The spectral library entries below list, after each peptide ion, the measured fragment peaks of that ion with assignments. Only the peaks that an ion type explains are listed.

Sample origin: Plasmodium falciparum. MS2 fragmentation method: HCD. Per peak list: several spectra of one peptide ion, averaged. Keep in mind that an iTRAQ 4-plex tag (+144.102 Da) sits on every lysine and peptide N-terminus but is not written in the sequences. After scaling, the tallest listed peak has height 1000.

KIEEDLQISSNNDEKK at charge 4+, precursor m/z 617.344
[
145.108;43 [intact tag]
201.124;32 [internal-IS]
282.210;36 [y2++]
291.216;127 [y1]
330.220;123 [b3++]
337.726;75 [y3-H2O++]
346.731;126 [y3++]
394.742;94 [b4++]
417.307;22 [b1]
443.250;37 [b5-H2O++]
452.255;1000 [b5++]
461.266;29 [y5++]
508.798;193 [b6++]
518.284;70 [y6++]
553.292;27 [y7-NH3++]
561.803;203 [y7++]
563.412;59 [y2]
563.822;32 [b7-H2O++]
572.827;341 [b7++]
596.314;49 [y8-H2O++]
596.807;90 [y8-NH3++]
605.320;695 [y8++]
612.840;94 [precursor-H2O++++]
613.089;222 [precursor-NH3++++]
613.340;139 [precursor-NH3++++ isotope]
629.368;21 [b8++]
652.856;26 [y9-H2O++]
653.351;43 [y9-NH3++]
659.434;30 [b3]
661.862;386 [y9++]
692.454;53 [y3]
716.881;64 [y10-H2O++]
717.379;157 [y10-NH3++]
725.892;85 [y10++]
782.435;50 [y11++]
788.479;32 [b4]
903.505;144 [b5]
1016.589;94 [b6]
1144.647;41 [b7]
]
Confidence in the match: 99%

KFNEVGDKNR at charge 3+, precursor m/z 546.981
[
145.109;129 [intact tag]
175.119;295 [y1]
209.157;62 [b1++]
272.137;45 [y2-NH3]
281.184;1000 [y3++]
289.162;60 [y2]
339.713;429 [b3++]
367.208;129 [y5++]
404.234;879 [b4++]
416.742;635 [y6++]
417.306;59 [b1]
453.769;291 [b5++]
472.259;87 [y7-H2O++]
481.263;48 [y7++]
482.277;42 [b6++]
538.287;73 [y8++]
539.793;90 [b7++]
540.979;337 [precursor-H2O+++]
541.308;750 [precursor-NH3+++]
544.331;60 [y3-NH3]
561.360;282 [y3]
611.819;180 [y9++]
675.896;46 [b8++]
676.391;86 [y4]
678.420;155 [b3]
716.382;130 [y5-NH3]
732.915;138 [b9++]
733.409;716 [y5]
779.466;120 [a4]
807.462;347 [b4]
832.478;259 [y6]
906.528;66 [b5]
961.519;68 [y7]
1075.565;65 [y8]
1078.581;283 [b7]
1222.636;83 [y9]
]
Confidence in the match: 99%

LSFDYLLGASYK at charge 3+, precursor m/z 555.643
[
101.071;62 [internal-GA-CO]
129.066;36 [internal-GA]
136.076;489 [Imm-Y]
145.109;147 [intact tag]
171.113;85 [internal-LG]
216.099;39 [internal-GAS]
258.194;72 [b1]
291.216;827 [y1]
345.227;50 [b2]
454.280;365 [y2]
464.301;43 [a3]
492.296;87 [b3]
541.313;379 [y3]
607.323;1000 [b4]
612.350;140 [y4]
651.362;53 [y5-H2O]
669.372;599 [y5]
742.393;180 [a5]
770.388;710 [b5]
782.457;138 [y6]
855.479;46 [a6]
883.473;267 [b6]
]
Confidence in the match: 99%

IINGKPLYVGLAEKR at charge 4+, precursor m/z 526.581
[
136.076;667 [Imm-Y]
145.108;523 [intact tag]
158.092;59 [y1-NH3]
175.119;294 [y1]
183.149;203 [internal-PL-CO]
211.144;184 [internal-PL]
224.162;589 [y2++]
230.199;109 [a1]
258.194;228 [b1]
371.278;77 [b2]
374.207;88 [internal-PLY]
402.247;71 [internal-EK]
409.254;193 [y6++]
447.316;216 [y2]
458.789;236 [y7++]
521.327;106 [y11+++]
522.324;292 [precursor-NH3++++]
522.576;259 [precursor-NH3++++ isotope]
576.359;114 [y3]
578.347;229 [y13+++]
596.863;123 [y9++]
616.042;425 [y14+++]
616.374;817 [y14+++ isotope]
645.390;1000 [y10++]
647.396;342 [y4]
672.419;209 [b10++]
672.915;252 [b10++ isotope]
760.477;116 [y5]
800.475;65 [y6-NH3]
817.503;568 [y6]
916.570;195 [y7]
1079.632;130 [y8]
]
Confidence in the match: 99%